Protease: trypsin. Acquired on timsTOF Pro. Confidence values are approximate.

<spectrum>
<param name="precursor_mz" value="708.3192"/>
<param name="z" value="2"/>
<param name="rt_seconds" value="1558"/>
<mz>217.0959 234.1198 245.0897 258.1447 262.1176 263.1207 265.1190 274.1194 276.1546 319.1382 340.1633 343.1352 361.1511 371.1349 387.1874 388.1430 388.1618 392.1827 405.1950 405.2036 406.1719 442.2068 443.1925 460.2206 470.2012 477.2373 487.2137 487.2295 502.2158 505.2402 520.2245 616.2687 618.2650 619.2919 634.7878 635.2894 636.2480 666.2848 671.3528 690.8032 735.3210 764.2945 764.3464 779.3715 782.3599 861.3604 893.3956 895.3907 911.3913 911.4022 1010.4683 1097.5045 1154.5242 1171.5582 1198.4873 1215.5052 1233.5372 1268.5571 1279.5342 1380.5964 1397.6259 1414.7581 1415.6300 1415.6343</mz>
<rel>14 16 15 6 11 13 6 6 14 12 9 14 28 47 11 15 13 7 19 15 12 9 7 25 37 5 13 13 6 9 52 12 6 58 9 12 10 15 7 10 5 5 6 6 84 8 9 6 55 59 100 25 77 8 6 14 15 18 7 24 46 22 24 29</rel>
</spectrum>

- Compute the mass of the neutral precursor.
  With 1.00728 as the proton mass, (m/z − 1.00728) × 2 = 1414.624 Da.

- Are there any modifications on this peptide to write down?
  No modifications to list.

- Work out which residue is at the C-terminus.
  Lysine, symbol K.

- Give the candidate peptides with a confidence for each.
  FNGSVEYVDEEK
Assignment confidence: firm
Other possibilities: none

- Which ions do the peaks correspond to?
  276.15 y2, 405.20 y3, 520.22 y4, 619.29 y5, 782.36 y6, 911.40 y7, 1010.47 y8, 1097.50 y9, 1154.52 y10, 1268.56 y11, 634.79 y11(2+), 262.12 b2, 319.14 b3, 406.17 b4, 505.24 b5, 258.14 y2-18, 387.19 y3-18, 502.22 y4-18, 764.35 y6-18, 893.40 y7-18, 245.09 b2-17, 388.16 b4-18, 487.23 b5-18, 616.27 b6-18, 234.12 a2, 1415.63 prec, 392.18 int VEY, 635.29 y11(2+) 13C